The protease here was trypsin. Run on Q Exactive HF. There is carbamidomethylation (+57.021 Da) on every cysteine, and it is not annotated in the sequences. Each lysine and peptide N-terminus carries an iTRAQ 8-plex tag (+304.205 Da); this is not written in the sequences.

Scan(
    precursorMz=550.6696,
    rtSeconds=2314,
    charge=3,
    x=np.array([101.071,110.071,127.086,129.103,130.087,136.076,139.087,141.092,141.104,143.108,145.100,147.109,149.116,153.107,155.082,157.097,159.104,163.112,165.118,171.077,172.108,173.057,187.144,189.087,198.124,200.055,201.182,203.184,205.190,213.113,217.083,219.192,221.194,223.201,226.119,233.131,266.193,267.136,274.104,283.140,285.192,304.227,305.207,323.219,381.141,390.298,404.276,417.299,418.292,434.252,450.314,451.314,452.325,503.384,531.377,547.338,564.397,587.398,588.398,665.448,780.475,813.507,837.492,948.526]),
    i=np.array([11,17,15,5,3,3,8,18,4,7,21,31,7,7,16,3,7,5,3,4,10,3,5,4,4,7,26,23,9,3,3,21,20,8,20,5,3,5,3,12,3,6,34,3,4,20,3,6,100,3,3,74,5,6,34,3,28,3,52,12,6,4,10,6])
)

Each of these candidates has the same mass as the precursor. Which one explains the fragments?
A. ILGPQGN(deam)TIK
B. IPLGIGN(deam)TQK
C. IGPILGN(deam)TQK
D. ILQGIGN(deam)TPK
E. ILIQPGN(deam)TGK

Answer: A
Series b and y, matched ions: 9 for A, 2 for B, 2 for C, 3 for D and 3 for E.

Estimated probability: 99%
What each peak is: b_1 = 418.292, y_1 = 451.314, b_3 = 588.398, b_2 = 531.377, y_2 = 564.397, int(PQ) = 226.119, a_1 = 390.298, int(GP) = 155.082, int(GP-CO) = 127.086, y_3 = 665.448, int(GPQ) = 283.140, imm(Q) = 101.071, y_5 = 837.492, y_6-NH3 = 948.526, a_2 = 503.384, y_4 = 780.475, b_5 = 813.507, int(PQ-CO) = 198.124